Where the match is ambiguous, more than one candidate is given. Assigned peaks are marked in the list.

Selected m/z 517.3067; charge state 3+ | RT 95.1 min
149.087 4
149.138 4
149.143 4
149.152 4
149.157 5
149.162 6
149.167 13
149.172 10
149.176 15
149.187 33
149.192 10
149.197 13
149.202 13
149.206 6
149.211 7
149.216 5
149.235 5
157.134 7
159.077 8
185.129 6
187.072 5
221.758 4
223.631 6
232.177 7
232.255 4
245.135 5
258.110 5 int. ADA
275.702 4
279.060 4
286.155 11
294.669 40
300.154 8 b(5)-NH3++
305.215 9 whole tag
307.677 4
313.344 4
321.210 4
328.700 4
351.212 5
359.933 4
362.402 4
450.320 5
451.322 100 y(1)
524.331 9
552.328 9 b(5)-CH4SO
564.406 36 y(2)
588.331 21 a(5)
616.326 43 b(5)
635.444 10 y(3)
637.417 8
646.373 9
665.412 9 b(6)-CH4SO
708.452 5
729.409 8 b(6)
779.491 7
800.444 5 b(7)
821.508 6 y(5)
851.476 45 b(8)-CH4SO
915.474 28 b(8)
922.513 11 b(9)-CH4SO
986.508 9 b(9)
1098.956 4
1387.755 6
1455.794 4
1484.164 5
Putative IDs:
- VRM(ox)NVLADALK(tmtpro) | very high, 99%
Modifications: oxidation on M3 and a TMTpro tag on K11
Formula: C61[13C]7H121N17[15N]2O19S
Precursor error: +0.0 ppm
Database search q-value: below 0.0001
Species: Mus musculus
Neutral mass: 1548.898 Da

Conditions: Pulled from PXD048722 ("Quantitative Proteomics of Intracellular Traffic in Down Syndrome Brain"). Organism(s): Mus musculus. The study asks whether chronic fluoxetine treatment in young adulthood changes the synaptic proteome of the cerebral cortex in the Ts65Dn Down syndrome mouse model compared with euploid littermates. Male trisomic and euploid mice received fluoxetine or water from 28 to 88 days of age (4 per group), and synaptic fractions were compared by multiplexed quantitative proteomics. Sample details: strain: Ts65Dn x B6C3F1 offspring; material: cerebral cortex synaptic fraction; extract: Triton-insoluble synaptic fraction. Digestion was done with trypsin. Run on Orbitrap Fusion.